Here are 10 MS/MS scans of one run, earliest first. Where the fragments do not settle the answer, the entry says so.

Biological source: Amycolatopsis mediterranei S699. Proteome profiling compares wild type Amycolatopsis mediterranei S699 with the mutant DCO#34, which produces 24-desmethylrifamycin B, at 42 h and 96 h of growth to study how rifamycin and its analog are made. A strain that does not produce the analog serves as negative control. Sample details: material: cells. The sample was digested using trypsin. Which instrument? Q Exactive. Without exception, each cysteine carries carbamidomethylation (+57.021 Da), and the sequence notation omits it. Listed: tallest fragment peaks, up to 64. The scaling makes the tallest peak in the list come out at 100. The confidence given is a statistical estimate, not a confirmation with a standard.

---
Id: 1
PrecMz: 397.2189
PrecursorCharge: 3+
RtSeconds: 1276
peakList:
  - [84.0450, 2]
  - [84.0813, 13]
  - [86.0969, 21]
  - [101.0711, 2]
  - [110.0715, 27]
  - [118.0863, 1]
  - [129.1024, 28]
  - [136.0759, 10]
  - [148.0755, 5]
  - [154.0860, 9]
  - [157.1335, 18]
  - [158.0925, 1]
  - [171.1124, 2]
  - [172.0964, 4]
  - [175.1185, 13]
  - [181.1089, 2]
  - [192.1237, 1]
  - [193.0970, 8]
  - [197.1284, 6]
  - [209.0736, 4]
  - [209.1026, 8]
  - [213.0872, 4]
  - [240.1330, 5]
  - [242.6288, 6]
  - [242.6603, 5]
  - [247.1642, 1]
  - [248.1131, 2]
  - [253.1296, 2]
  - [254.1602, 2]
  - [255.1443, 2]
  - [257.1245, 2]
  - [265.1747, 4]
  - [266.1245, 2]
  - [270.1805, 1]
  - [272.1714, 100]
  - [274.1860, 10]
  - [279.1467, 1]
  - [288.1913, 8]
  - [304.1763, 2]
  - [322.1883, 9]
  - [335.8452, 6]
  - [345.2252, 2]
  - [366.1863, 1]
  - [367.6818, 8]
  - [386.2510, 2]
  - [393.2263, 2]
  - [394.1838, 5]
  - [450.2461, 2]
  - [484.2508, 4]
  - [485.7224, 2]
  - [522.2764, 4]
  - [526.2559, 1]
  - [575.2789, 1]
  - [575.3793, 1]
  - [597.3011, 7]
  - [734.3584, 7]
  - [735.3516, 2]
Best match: AIHAGQKPDPR (prob. 0.99)
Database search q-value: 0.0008
Organism: Amycolatopsis mediterranei
Precursor neutral mass: 1188.635 Da
Stretches of unproven order: A1-I2, Q6-K7, P8-D9
Fragment matches:
  84.0450 Imm-Q-NH3
  84.0813 Imm-K-NH3
  86.0969 Imm-L/I
  101.0711 Imm-Q
  110.0715 Imm-H
  157.1335 a2
  158.0925 y1-NH3
  175.1185 y1
  181.1089 int(HA-CO)
  209.1026 int(HA)
  213.0872 int(PD)
  242.6288 y4^2
  254.1602 y2-H2O
  255.1443 y2-NH3
  257.1245 int(AGQ)
  266.1245 int(HAG)
  272.1714 y2
  304.1763 b3-H2O
  322.1883 b3
  335.8452 y9^3
  393.2263 b4
  394.1838 int(HAGQ)
  450.2461 b5
  484.2508 y4

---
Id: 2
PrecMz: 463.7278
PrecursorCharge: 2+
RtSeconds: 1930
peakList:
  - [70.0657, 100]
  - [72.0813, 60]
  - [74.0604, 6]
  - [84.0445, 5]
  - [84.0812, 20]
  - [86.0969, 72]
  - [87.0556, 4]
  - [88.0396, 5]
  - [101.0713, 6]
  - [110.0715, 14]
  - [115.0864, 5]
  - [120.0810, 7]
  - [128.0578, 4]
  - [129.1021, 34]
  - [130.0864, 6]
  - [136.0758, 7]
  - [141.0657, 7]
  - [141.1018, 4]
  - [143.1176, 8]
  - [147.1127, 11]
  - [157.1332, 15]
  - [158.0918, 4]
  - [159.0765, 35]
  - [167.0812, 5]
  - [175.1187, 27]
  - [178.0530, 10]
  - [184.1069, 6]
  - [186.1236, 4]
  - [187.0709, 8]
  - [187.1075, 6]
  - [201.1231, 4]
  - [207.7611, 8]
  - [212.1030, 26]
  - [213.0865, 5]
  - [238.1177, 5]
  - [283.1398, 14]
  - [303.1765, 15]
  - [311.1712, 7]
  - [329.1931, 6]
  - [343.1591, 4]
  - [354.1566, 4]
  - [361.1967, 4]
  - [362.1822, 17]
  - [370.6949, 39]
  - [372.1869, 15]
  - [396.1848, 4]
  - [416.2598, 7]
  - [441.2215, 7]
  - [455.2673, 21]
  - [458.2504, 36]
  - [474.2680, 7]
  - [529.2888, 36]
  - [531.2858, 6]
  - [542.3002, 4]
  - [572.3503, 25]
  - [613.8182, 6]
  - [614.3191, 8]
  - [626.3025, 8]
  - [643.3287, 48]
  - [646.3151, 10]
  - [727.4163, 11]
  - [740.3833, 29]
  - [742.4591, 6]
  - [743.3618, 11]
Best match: DAPNAPWR (prob. 0.99)
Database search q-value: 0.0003
Organism: Amycolatopsis mediterranei
Precursor neutral mass: 925.441 Da
Stretches of unproven order: D1-A2
Fragment matches:
  70.0657 Imm-P
  87.0556 Imm-N
  88.0396 a1
  158.0918 y1-NH3
  159.0765 a2
  175.1187 y1
  184.1069 int(PN-CO)
  187.0709 b2
  212.1030 int(PN)
  283.1398 int(APN)
  361.1967 y2
  362.1822 y6-NH3^2
  370.6949 y6^2
  441.2215 y3-NH3
  458.2504 y3
  529.2888 y4
  626.3025 y5-NH3
  643.3287 y5
  740.3833 y6

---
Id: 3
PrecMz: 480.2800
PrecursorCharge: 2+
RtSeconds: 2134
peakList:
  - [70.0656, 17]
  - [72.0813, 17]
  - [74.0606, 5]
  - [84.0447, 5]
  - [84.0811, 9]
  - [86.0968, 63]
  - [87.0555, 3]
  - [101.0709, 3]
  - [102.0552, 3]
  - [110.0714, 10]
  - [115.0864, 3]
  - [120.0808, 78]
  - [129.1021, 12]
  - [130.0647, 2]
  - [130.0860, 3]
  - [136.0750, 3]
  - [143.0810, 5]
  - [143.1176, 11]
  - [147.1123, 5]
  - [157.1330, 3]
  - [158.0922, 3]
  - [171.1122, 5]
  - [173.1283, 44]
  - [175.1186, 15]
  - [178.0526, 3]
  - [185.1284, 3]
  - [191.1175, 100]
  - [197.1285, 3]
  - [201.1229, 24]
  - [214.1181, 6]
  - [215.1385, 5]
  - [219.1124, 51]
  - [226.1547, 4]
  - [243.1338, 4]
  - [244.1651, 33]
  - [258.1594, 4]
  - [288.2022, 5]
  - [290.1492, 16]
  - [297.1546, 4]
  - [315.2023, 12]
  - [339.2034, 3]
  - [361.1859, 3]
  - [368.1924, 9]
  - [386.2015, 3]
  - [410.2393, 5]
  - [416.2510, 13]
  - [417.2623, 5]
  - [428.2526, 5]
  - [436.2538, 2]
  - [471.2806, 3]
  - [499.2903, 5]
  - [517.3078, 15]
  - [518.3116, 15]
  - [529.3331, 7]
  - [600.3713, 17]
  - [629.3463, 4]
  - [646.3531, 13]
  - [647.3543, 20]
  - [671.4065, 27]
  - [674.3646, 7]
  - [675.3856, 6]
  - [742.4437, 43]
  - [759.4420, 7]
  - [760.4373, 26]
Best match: SLLETAAVR (prob. 0.98)
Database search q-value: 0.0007
Organism: Amycolatopsis mediterranei
Precursor neutral mass: 958.545 Da
Stretches of unproven order: S1-L2, T5-V8
Fragment matches:
  72.0813 Imm-V
  74.0606 Imm-T
  84.0447 Imm-E-H2O
  86.0968 Imm-L/I
  102.0552 Imm-E
  158.0922 y1-NH3
  173.1283 a2
  175.1186 y1
  201.1229 b2
  428.2526 y8-NH3^2
  517.3078 y5
  646.3531 y6
  759.4420 y7
Probably mixed in: AFAAALTAPK, charge 2, m/z 480.78; its peaks: y1 147.1123, b2 219.1124, y2 244.1651, b3 290.1492, y3 315.2023, b4 361.1859, y4 416.2510, y5 529.3331, y6 600.3713, y7 671.4065, y8 742.4437

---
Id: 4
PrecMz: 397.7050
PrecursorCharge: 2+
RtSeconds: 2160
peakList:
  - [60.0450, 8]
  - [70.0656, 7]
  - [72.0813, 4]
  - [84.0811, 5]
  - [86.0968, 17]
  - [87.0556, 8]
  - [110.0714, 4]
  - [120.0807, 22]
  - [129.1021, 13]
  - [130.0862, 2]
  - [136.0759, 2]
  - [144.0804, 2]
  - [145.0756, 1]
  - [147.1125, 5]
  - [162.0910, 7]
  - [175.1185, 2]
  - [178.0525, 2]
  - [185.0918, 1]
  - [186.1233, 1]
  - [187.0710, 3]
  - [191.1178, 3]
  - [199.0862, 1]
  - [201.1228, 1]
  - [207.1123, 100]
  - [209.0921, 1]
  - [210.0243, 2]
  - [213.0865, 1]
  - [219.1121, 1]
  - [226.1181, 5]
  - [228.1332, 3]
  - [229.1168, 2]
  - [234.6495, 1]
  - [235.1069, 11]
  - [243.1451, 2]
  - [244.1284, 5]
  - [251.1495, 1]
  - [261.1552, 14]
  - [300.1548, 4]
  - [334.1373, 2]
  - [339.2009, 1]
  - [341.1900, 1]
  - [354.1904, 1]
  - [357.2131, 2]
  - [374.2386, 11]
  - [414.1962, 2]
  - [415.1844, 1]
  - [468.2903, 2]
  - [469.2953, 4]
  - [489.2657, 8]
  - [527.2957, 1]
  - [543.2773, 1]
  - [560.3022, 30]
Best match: SFADLNK (prob. 0.99)
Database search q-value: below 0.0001
Organism: Amycolatopsis mediterranei
Precursor neutral mass: 793.395 Da
Stretches of unproven order: none
Fragment matches:
  60.0450 a1
  84.0811 Imm-K-NH3
  86.0968 Imm-L/I
  87.0556 Imm-N
  120.0807 Imm-F
  129.1021 y1-H2O
  130.0862 y1-NH3
  147.1125 y1
  187.0710 int(AD)
  191.1178 int(FA-CO)
  201.1228 int(DL-CO)
  207.1123 a2
  219.1121 int(FA)
  228.1332 int(LN)
  229.1168 int(DL)
  235.1069 b2
  243.1451 y2-H2O
  244.1284 y2-NH3
  261.1552 y2
  300.1548 int(ADL)
  334.1373 int(FAD)
  354.1904 y6^2
  357.2131 y3-NH3
  374.2386 y3
  414.1962 int(ADLN)
  489.2657 y4
  543.2773 y5-NH3
  560.3022 y5

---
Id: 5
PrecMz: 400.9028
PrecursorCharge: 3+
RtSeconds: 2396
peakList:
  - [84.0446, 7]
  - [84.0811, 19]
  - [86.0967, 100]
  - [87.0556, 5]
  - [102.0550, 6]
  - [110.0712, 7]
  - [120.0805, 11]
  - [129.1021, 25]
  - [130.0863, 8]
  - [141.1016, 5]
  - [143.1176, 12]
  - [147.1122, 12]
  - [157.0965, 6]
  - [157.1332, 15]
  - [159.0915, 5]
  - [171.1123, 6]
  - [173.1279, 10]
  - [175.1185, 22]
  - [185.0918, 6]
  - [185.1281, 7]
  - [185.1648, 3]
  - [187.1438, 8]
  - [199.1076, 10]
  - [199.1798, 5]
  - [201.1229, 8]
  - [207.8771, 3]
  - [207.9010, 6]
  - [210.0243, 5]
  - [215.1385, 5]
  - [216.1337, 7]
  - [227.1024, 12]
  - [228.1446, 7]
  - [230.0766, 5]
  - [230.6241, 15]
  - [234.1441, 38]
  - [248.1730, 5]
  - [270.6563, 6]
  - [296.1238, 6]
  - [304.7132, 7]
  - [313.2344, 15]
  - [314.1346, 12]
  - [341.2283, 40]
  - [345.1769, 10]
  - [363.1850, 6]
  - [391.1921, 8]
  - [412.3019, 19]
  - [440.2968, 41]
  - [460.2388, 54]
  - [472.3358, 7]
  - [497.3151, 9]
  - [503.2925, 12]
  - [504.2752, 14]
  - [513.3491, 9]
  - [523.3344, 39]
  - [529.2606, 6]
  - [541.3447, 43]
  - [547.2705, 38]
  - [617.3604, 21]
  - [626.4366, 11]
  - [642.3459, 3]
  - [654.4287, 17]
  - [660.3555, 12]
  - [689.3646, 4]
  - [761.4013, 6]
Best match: RAIVTLSPESK (prob. 0.99)
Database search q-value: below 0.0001
Organism: Amycolatopsis mediterranei
Precursor neutral mass: 1199.687 Da
Stretches of unproven order: R1-A2
Fragment matches:
  84.0446 Imm-E-H2O
  84.0811 Imm-K-NH3
  86.0967 Imm-L/I
  102.0550 Imm-E
  129.1021 y1-H2O
  130.0863 y1-NH3
  147.1122 y1
  157.0965 int(SP-CO)
  157.1332 int(AI-CO)
  173.1279 int(VT-CO)
  185.0918 int(SP)
  185.1281 int(AI)
  187.1438 int(TL-CO)
  199.1076 int(PE-CO)
  201.1229 int(VT)
  215.1385 int(TL)
  216.1337 y2-H2O
  227.1024 int(PE)
  228.1446 b2
  230.6241 y4^2
  234.1441 y2
  296.1238 int(SPE-H2O)
  313.2344 a3
  314.1346 int(SPE)
  341.2283 b3
  345.1769 y3-H2O
  363.1850 y3
  412.3019 a4
  440.2968 b4
  460.2388 y4
  513.3491 a5
  523.3344 b5-H2O
  529.2606 y5-H2O
  541.3447 b5
  547.2705 y5
  626.4366 a6
  642.3459 y6-H2O
  654.4287 b6
  660.3555 y6
  761.4013 y7

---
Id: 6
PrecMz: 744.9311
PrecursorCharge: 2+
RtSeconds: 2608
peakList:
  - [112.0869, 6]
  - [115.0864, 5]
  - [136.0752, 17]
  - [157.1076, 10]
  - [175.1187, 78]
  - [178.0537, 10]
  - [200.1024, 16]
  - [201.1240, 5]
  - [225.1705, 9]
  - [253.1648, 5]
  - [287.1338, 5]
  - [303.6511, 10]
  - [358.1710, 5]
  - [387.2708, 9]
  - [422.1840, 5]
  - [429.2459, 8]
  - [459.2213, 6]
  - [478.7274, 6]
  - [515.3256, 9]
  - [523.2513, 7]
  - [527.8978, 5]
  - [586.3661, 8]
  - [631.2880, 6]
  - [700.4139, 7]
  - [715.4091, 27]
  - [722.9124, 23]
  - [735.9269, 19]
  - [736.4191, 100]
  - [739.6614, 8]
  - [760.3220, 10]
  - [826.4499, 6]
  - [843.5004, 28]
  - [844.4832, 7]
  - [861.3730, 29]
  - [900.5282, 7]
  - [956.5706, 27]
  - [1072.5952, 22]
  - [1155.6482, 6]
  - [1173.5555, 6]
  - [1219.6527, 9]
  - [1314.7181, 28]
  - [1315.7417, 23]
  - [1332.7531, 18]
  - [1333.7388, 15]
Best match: RIFPSVVTITAER (prob. 0.99)
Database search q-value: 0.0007
Organism: Amycolatopsis mediterranei
Precursor neutral mass: 1487.848 Da
Stretches of unproven order: P4-V6, V7-T8, I9-E12
Fragment matches:
  112.0869 Imm-R-NH3
  157.1076 y1-H2O
  175.1187 y1
  201.1240 int(VT)
  253.1648 b2-NH3
  287.1338 y2-NH3
  358.1710 y3-NH3
  459.2213 y4-NH3
  700.4139 b6
  735.9269 prec-H2O^2
  736.4191 prec-NH3^2
  900.5282 b8
  1072.5952 y10
  1219.6527 y11
  1332.7531 y12

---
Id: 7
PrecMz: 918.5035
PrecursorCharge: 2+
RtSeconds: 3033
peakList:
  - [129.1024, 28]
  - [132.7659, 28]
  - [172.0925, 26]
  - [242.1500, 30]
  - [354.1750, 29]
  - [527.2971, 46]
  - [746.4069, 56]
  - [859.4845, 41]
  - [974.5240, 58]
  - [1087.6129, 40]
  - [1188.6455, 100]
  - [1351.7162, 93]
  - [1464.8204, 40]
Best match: DKQLYTLDLGSLVAGSR (prob. 0.90)
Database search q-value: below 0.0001
Organism: Amycolatopsis mediterranei
Precursor neutral mass: 1834.992 Da
Stretches of unproven order: D1-Q3, G10-R17
Fragment matches:
  242.1500 int(QL)
  354.1750 b3-H2O
  746.4069 y8
  859.4845 y9
  974.5240 y10
  1087.6129 y11
  1188.6455 y12
  1351.7162 y13
  1464.8204 y14

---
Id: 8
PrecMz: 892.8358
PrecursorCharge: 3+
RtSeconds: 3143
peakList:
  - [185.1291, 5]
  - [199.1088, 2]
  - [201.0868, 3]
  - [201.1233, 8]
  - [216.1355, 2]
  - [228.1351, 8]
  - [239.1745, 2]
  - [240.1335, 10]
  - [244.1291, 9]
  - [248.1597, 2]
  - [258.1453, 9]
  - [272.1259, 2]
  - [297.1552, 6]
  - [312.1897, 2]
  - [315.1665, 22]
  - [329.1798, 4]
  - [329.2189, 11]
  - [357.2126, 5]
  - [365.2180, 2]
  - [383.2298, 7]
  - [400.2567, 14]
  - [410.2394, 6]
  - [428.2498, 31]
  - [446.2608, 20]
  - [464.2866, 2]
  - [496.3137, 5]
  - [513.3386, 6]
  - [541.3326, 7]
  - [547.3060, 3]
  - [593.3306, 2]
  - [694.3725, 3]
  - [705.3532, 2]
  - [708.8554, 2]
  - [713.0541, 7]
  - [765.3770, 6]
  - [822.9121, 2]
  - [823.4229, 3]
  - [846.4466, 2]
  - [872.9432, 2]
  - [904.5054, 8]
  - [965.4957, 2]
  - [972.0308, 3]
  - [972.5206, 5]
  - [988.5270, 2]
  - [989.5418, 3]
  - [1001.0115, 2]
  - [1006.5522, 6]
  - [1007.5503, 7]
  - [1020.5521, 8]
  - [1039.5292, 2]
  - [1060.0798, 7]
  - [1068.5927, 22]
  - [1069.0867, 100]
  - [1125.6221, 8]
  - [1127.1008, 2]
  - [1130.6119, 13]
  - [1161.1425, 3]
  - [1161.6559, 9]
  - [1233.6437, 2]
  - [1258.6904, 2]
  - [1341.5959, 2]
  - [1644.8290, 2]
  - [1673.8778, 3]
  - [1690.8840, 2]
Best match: ISGVALPPGLVEGDKLPEPIFTPTTK (prob. 0.90)
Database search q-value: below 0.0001
Organism: Amycolatopsis mediterranei
Precursor neutral mass: 2675.486 Da
Stretches of unproven order: I1-S2, P7-L16, P17-E18, P19-I20, P23-T24, T25-K26
Fragment matches:
  201.1233 b2
  228.1351 int(GVA)
  240.1335 b3-H2O
  244.1291 int(SGV)
  248.1597 y2
  258.1453 b3
  315.1665 int(SGVA)
  329.2189 a4
  357.2126 b4
  365.2180 int(LPPG)
  400.2567 a5
  410.2394 b5-H2O
  428.2498 b5
  446.2608 y4
  464.2866 int(PPGLV)
  513.3386 a6
  541.3326 b6
  547.3060 y5
  593.3306 int(PPGLVE)
  694.3725 y6
  904.5054 y8
  1060.0798 y20-NH3^2
  1068.5927 y20^2
  1130.6119 y10

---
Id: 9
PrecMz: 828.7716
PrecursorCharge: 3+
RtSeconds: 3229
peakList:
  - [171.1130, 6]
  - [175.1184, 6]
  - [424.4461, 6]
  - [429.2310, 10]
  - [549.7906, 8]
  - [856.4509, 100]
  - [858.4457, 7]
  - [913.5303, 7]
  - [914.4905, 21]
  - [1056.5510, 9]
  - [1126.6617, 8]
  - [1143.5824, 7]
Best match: GLVNTDTGGVLAAATSSLPEEIGGVR (prob. 0.60)
Precursor neutral mass: 2483.293 Da
Fragment matches:
  171.1130 b2
  175.1184 y1
  856.4509 y8
  1056.5510 y10
  1143.5824 y11

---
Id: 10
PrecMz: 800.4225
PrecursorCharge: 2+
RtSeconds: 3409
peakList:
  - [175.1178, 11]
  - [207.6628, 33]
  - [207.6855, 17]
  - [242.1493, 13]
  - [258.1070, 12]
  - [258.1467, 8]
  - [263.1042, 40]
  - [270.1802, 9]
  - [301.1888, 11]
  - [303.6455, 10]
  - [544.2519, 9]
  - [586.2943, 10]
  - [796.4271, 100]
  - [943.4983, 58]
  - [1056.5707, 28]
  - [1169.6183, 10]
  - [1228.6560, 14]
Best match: ATEELLFPLPGEQR (prob. 0.90)
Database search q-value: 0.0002
Organism: Amycolatopsis mediterranei
Precursor neutral mass: 1598.830 Da
Stretches of unproven order: A1-L5, P8-L9, P10-Q13
Fragment matches:
  175.1178 y1
  258.1070 int(EQ)
  544.2519 b5
  586.2943 y5
  796.4271 y7
  943.4983 y8
  1056.5707 y9